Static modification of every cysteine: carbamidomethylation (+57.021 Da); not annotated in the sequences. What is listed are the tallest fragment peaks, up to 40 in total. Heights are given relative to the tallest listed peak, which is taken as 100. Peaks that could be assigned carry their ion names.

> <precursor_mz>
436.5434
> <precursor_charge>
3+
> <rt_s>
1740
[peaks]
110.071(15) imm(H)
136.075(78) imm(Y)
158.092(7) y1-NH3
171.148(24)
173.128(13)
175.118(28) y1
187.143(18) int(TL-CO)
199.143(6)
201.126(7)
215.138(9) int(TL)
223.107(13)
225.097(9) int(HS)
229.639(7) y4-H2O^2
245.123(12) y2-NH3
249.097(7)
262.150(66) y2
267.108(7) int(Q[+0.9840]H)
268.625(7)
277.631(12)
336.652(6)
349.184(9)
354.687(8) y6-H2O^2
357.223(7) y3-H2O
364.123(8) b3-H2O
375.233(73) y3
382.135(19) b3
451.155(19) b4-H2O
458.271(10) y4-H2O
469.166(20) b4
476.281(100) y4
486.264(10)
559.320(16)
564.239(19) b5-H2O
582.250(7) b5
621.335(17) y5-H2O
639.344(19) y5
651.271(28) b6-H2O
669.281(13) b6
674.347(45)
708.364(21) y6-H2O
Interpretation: DQ[+0.9840]HSISYTLSR (almost certain, 99%)
Modified residues: deamidation on Q2
Precursor mass error: -5.3 ppm
Taxon: Homo sapiens
Measured neutral mass: 1306.608 Da
Residues whose order the peaks leave open: D1-H3

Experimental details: Organism(s): Homo sapiens. The proteins were cleaved with trypsin. Frag. method: HCD.